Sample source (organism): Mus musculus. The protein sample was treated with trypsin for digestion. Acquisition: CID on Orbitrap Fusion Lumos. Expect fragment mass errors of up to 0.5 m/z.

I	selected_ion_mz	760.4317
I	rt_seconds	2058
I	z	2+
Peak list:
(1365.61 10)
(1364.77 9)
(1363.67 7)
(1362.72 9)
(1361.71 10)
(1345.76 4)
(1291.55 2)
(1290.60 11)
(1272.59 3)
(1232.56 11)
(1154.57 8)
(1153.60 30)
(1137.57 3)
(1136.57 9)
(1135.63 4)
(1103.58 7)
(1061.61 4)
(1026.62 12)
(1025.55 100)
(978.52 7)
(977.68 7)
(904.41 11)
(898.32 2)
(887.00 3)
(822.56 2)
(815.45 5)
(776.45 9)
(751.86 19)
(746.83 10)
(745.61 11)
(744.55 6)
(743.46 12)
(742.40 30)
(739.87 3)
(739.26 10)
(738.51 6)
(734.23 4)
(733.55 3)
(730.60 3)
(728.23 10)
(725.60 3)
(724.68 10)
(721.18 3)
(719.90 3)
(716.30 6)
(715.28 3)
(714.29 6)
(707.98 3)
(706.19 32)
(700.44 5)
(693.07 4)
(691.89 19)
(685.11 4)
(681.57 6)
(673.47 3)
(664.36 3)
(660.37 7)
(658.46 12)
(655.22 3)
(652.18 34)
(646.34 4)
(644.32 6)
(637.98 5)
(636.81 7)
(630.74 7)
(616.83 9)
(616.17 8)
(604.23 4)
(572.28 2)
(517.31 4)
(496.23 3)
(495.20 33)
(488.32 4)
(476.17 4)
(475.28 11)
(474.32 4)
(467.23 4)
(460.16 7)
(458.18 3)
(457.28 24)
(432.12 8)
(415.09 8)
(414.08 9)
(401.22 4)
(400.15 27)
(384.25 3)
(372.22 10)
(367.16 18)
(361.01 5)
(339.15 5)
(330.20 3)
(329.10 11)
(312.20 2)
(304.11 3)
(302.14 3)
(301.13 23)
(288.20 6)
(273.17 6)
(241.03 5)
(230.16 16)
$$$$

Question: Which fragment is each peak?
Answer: y2 (288.20), y5 (616.17), y7 (815.45), y9 (1025.55), y10 (1153.60), b1 (367.16), b2 (495.20), b5 (776.45), b6 (904.41), b8 (1103.58), b9 (1232.56), b9^2 (616.83), b10 (1345.76), y3-NH3 (400.15), y10-H2O (1135.63), y10-NH3 (1136.57), a1 (339.15), a2 (467.23), y3-NH3 M+1 (401.22), b2 M+1 (496.23), y9 M+1 (1026.62), y10-NH3 M+1 (1137.57), y10 M+1 (1154.57)

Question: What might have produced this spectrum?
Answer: (tmt)-HQPLAQAQELR
Estimated confidence: 99%